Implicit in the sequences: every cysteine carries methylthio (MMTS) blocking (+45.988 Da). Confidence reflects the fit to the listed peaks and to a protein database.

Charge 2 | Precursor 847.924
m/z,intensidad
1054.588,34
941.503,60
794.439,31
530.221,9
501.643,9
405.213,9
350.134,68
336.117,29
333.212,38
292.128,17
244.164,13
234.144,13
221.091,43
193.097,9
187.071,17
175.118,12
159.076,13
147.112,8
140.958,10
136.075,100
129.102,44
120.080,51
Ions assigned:
imm(F)	120.080
y1-H2O	129.102
imm(Y)	136.075
y1	147.112
internal-GE-CO	159.076
internal-GE	187.071
a2	193.097
b2	221.091
y2	234.144
internal-YQ	292.128
y3	333.212
b3	350.134
internal-YQI	405.213
y7	794.439
y8	941.503
y9	1054.588
Hits:
#1 YGEYQIFFSNIVSK (very high)
Modifications: none
Chemical formula: C81H115N17O23
Neutral mass: 1693.833 Da
Stretches of unproven order: Y1-G2, Y4-Q5, F8-I11

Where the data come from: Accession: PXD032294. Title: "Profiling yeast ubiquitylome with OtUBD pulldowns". Sample source (organism): Saccharomyces cerevisiae. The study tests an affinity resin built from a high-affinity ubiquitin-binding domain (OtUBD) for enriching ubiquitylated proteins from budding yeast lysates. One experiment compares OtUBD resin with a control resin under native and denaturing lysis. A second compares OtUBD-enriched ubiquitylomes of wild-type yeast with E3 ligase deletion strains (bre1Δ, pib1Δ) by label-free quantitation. Sample conditions: material: whole cell lysate, affinity pulldown eluate; medium: YPD; time: mid-exponential phase. The protein sample was treated with trypsin for digestion. MS used: Q Exactive.